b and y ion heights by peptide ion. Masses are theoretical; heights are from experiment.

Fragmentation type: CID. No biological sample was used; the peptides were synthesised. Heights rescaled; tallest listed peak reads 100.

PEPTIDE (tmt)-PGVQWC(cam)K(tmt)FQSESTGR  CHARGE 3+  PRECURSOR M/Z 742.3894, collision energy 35
[
| 384.244 | 20 | (b2)
| 420.220 | 40 | (y4)
| 483.313 | 30 | (b3)
| 611.371 | 30 | (b4)
| 634.843 | 30 | (y9 2+)
| 636.295 | 30 | (y6)
| 657.873 | 60 | (b7 2+)
| 714.859 | 20 | (y10 2+)
| 731.407 | 60 | (b8 2+)
| 764.353 | 10 | (y7)
| 795.437 | 30 | (b9 2+)
| 797.451 | 20 | (b5)
| 807.898 | 20 | (y11 2+)
| 838.953 | 20 | (b10 2+)
| 871.928 | 40 | (y12 2+)
| 903.474 | 100 | (b11 2+)
| 911.422 | 20 | (y8)
| 921.462 | 10 | (y13 2+)
| 946.990 | 10 | (b12 2+)
| 949.973 | 30 | (y14 2+)
| 997.514 | 30 | (b13 2+)
| 1026.025 | 60 | (b14 2+)
]

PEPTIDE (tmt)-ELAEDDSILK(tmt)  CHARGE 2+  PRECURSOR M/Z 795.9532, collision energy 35
[
| 359.213 | 26 | (b1)
| 376.276 | 31 | (y1)
| 472.297 | 24 | (b2)
| 489.360 | 31 | (y2)
| 543.334 | 18 | (b3)
| 602.444 | 8 | (y3)
| 672.377 | 24 | (b4)
| 689.476 | 100 | (y4)
| 787.404 | 61 | (b5)
| 804.503 | 35 | (y5)
| 902.430 | 84 | (b6)
| 919.530 | 23 | (y6)
| 989.462 | 14 | (b7)
| 1048.572 | 21 | (y7)
| 1102.547 | 18 | (b8)
| 1119.609 | 27 | (y8)
| 1215.631 | 25 | (b9)
| 1232.694 | 26 | (y9)
]

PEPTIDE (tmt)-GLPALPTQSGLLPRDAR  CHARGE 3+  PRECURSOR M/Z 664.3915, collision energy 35
[
| 246.156 | 13 | (y2)
| 287.192 | 1 | (b1)
| 400.276 | 3 | (b2)
| 568.366 | 2 | (b4)
| 681.450 | 4 | (b5)
| 796.449 | 6 | (y15 2+)
| 873.509 | 100 | (b15 2+)
| 909.028 | 2 | (b16 2+)
]

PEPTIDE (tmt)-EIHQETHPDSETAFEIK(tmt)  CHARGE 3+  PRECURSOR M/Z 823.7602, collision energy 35
[
| 359.213 | 13 | (b1)
| 369.211 | 3 | (b4 2+)
| 376.276 | 30 | (y1)
| 383.239 | 2 | (y4 2+)
| 433.732 | 11 | (b5 2+)
| 472.297 | 10 | (b2)
| 484.256 | 6 | (b6 2+)
| 489.360 | 29 | (y2)
| 533.803 | 2 | (y7 2+)
| 552.785 | 43 | (b7 2+)
| 577.319 | 2 | (y8 2+)
| 601.312 | 6 | (b8 2+)
| 609.356 | 17 | (b3)
| 618.402 | 29 | (y3)
| 634.832 | 2 | (y9 2+)
| 658.825 | 52 | (b9 2+)
| 683.359 | 25 | (y10 2+)
| 702.341 | 6 | (b10 2+)
| 737.414 | 11 | (b4)
| 751.888 | 11 | (y11 2+)
| 765.471 | 52 | (y4)
| 766.863 | 44 | (b11 2+)
| 802.412 | 100 | (y12 2+)
| 817.386 | 2 | (b12 2+)
| 836.508 | 16 | (y5)
| 852.905 | 25 | (b13 2+)
| 866.457 | 25 | (b5)
| 926.439 | 17 | (b14 2+)
| 937.556 | 19 | (y6)
| 967.505 | 21 | (b6)
| 990.960 | 43 | (b15 2+)
| 999.492 | 10 | (y15 2+)
| 1047.503 | 21 | (b16 2+)
| 1056.034 | 3 | (y16 2+)
| 1066.598 | 6 | (y7)
| 1104.564 | 33 | (b7)
| 1153.630 | 17 | (y8)
| 1201.616 | 2 | (b8)
| 1268.657 | 3 | (y9)
| 1316.643 | 2 | (b9)
| 1365.710 | 44 | (y10)
]

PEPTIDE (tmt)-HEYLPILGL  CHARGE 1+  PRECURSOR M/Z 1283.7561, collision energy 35
[
| 367.229 | 3 | (b1)
| 496.272 | 17 | (b2)
| 512.344 | 1 | (y5)
| 659.335 | 42 | (b3)
| 772.419 | 100 | (b4)
| 869.472 | 6 | (b5)
| 982.556 | 35 | (b6)
| 1095.640 | 53 | (b7)
| 1152.661 | 18 | (b8)
]

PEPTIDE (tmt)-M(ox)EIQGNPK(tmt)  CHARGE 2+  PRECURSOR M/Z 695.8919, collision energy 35
[
| 322.700 | 2 | (y4 2+)
| 376.276 | 13 | (y1)
| 377.206 | 16 | (b1)
| 386.729 | 3 | (y5 2+)
| 443.271 | 2 | (y6 2+)
| 473.328 | 100 | (y2)
| 506.248 | 28 | (b2)
| 507.793 | 16 | (y7 2+)
| 587.371 | 15 | (y3)
| 619.332 | 34 | (b3)
| 644.393 | 55 | (y4)
| 747.391 | 21 | (b4)
| 772.451 | 24 | (y5)
| 804.412 | 7 | (b5)
| 885.536 | 34 | (y6)
| 918.455 | 60 | (b6)
| 1014.578 | 22 | (y7)
| 1015.508 | 6 | (b7)
]

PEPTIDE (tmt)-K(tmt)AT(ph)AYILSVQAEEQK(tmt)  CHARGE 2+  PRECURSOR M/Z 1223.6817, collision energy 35
[
| 376.276 | 8 | (y1)
| 504.334 | 18 | (y2)
| 587.428 | 40 | (b1)
| 630.854 | 5 | (y9 2+)
| 633.377 | 22 | (y3)
| 650.378 | 1 | (b7 2+)
| 658.465 | 18 | (b2)
| 743.428 | 2 | (b9 2+)
| 762.419 | 12 | (y4)
| 804.446 | 2 | (y12 2+)
| 833.457 | 26 | (y5)
| 842.976 | 2 | (b11 2+)
| 910.516 | 5 | (b4)
| 930.471 | 1 | (y14 2+)
| 961.515 | 28 | (y6)
| 972.018 | 5 | (b13 2+)
| 1036.047 | 64 | (b14 2+)
| 1060.584 | 32 | (y7)
| 1073.580 | 23 | (b5)
| 1147.616 | 57 | (y8)
| 1186.664 | 27 | (b6)
| 1260.700 | 52 | (y9)
| 1299.748 | 22 | (b7)
| 1373.784 | 40 | (y10)
| 1386.780 | 2 | (b8)
| 1485.848 | 3 | (b9)
| 1536.847 | 31 | (y11)
| 1607.884 | 100 | (y12)
| 1613.907 | 5 | (b10)
| 1684.944 | 4 | (b11)
| 1788.898 | 2 | (y13)
| 1813.987 | 6 | (b12)
| 1859.935 | 4 | (y14)
| 1943.029 | 5 | (b13)
]